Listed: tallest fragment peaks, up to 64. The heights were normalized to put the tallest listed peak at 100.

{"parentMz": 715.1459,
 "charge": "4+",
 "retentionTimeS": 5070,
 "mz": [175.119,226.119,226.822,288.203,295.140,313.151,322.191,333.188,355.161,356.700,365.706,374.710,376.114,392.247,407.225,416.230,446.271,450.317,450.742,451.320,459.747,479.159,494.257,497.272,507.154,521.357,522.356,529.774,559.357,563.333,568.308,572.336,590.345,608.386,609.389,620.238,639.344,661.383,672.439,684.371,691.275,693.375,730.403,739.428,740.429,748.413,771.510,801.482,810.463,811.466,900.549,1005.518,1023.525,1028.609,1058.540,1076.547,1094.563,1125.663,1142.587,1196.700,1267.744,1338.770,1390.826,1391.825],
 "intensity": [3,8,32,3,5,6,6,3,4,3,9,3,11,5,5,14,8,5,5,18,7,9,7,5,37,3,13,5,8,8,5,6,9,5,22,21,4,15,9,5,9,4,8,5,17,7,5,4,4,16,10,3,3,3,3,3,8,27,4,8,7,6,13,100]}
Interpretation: [TMTpro]-SPTASTSSAPAGSLAAAPQEVLIIASR - almost certain
Formula: C117[13C]7H210N32[15N]2O42 | Precursor error: +1.0 ppm | Matched intensity: 31% | Backbone bonds with an ion: 18 of 26 | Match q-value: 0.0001 | Neutral mass: 2856.554 Da | Stretches of unproven order: P2-T3, T6-S8, P10-L14, A25-S26
Fragment ions:
ion	m/z
y1	175.119
y3	333.188
y4	446.271
y5	559.357
y6	672.439
y7	771.510
y8	900.549
y9	1028.609
y10	1125.663
y10 2+	563.333
y11	1196.700
y12	1267.744
y13	1338.770
b1	392.247
b3	590.345
b4	661.383
b5	748.413
b8	1023.525
b9	1094.563
b3-H2O	572.336
b5-H2O	730.403
b8-H2O	1005.518
b9-H2O	1076.547
internal PAG	226.119
internal PAGS	313.151
internal PQE	355.161
internal PAGSLA	497.272

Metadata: Species: Bdellovibrio bacteriovorus HD100. Experimental condition: strain: HD100 and K-12 MG1655; material: cell pellet; genotype: wild type; medium: Ca/HEPES buffer. Proteolysis was carried out with trypsin. Analysis was carried out on Orbitrap Fusion Lumos.